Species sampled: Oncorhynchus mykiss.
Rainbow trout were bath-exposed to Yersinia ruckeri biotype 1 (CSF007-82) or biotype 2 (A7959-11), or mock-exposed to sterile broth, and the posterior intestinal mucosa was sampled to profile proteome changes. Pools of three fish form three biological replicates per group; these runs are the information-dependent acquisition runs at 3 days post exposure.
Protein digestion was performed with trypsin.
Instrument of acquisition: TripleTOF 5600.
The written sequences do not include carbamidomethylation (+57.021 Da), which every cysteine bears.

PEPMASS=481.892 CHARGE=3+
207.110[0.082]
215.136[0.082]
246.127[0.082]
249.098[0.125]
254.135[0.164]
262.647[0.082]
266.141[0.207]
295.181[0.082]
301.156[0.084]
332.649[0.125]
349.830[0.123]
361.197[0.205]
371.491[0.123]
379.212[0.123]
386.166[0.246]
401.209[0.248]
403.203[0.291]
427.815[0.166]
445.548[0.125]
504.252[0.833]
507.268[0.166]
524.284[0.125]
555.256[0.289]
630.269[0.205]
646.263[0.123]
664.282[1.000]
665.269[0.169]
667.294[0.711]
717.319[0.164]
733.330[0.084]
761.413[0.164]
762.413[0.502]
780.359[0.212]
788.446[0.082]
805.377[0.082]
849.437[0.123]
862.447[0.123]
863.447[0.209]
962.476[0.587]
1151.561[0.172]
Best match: HQLQCLCTGNGR 99%
PTMs: only the fixed ones
Chemical formula: C56H94N22O19S2
Theoretical neutral mass: 1442.6507 Da
Measured neutral mass: 1442.654 Da
Peak assignments:
mz,ion
249.098,b2-NH3
254.135,b4^2
332.649,y6^2
361.197,b3-H2O
379.212,b3
403.203,y4
504.252,y5
507.268,b4
646.263,y6-H2O
664.282,y6
667.294,b5